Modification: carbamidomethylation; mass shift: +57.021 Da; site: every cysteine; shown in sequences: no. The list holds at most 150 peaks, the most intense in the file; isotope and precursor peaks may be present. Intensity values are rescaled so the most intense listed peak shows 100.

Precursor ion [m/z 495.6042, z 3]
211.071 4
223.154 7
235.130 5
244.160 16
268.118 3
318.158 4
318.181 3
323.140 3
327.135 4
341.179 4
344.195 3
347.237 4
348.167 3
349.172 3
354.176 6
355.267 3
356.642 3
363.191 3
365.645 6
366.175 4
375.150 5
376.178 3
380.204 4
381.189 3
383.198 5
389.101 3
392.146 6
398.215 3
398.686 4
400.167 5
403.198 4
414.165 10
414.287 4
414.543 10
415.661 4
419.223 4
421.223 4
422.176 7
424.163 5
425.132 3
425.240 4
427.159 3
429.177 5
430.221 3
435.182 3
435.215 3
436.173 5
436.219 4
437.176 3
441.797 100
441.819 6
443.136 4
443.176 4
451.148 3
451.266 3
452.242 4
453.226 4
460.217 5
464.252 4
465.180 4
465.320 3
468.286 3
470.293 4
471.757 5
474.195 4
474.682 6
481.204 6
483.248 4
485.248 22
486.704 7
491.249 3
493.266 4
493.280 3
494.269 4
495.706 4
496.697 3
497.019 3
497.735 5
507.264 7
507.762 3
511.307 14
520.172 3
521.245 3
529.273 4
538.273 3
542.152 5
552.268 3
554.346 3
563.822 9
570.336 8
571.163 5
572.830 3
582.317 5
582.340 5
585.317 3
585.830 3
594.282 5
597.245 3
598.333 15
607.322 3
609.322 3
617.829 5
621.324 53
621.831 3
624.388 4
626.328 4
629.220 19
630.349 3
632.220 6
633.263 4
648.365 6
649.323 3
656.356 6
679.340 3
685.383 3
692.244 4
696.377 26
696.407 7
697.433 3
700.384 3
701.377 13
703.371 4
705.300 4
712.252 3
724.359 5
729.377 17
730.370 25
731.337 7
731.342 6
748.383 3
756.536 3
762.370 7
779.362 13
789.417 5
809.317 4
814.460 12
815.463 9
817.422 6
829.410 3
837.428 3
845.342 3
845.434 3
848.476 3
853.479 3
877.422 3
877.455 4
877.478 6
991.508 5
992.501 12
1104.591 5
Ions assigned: 609.322 is y5, 724.359 is y6, 837.428 is y7, 419.223 is y7^2+, 617.829 is y10^2+, 398.215 is b3, 511.307 is b4, 648.365 is b5, 507.264 is b8^2+, 563.822 is b9^2+, 621.324 is b10^2+, 341.179 is y3-H2O, 354.176 is y6-NH3^2+, 380.204 is b3-H2O, 630.349 is b5-H2O, 223.154 is a2, 507.762 is b8^2+ isotope, 621.831 is b10^2+ isotope
Possible identities:
#1 HIFLHLDHLDPK (confident, 98%)
Mods: none; Formula: C70H105N19O17; Precursor mass error: -1.9 ppm; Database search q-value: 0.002; Protein's organism: Caulobacter vibrioides; Termini: one end was not made by the enzyme; Residues the ladder does not order: H1-I2, P11-K12

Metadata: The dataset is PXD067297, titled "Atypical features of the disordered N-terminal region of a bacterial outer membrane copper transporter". Species sampled: Caulobacter vibrioides NA1000. The sample: strain: NA1000; medium: PYE. The proteins had been digested by trypsin. Acquisition instrument: timsTOF Pro.